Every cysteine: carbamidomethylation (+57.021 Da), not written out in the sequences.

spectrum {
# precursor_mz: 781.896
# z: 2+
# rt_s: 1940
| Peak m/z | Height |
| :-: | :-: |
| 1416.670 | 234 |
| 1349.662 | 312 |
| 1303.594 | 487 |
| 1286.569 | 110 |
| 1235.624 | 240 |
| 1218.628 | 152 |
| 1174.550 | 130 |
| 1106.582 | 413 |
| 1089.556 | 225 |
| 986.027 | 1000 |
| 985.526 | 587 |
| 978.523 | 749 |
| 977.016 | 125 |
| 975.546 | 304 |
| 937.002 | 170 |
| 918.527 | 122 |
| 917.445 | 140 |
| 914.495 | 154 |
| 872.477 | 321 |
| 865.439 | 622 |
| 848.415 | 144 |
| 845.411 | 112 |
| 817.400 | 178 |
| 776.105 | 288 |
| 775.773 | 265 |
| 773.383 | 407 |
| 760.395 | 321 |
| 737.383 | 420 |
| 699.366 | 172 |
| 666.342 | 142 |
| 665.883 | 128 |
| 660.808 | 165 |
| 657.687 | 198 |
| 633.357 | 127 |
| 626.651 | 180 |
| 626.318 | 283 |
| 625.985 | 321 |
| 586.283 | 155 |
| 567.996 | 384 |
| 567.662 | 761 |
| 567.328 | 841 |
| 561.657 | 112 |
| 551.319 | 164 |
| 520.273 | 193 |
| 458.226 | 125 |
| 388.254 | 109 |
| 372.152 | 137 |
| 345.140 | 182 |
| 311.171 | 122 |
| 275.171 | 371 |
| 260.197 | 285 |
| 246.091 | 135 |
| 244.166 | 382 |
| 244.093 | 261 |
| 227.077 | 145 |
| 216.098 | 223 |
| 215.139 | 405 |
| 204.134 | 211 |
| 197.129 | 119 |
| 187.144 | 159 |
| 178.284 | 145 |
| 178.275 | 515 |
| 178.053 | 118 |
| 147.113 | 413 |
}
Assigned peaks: 147.113: y1, 246.091: b2, 260.197: y2, 773.383: prec-NH3²⁺, 917.445: b8, 985.526: y8-NH3, 1174.550: b10, 1218.628: y10, 1286.569: b11-NH3, 1303.594: b11, 1416.670: b12
Best match: (carb)-MAVESRVTQEEIK (prob. 0.35)

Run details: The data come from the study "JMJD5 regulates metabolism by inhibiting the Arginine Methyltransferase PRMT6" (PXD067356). The study covers Homo sapiens and Mus musculus. The sample: genotype: JMJD5 wild type. The enzyme used for digestion was trypsin. The measurements used Orbitrap Fusion Lumos as the mass spectrometer and HCD for fragmentation.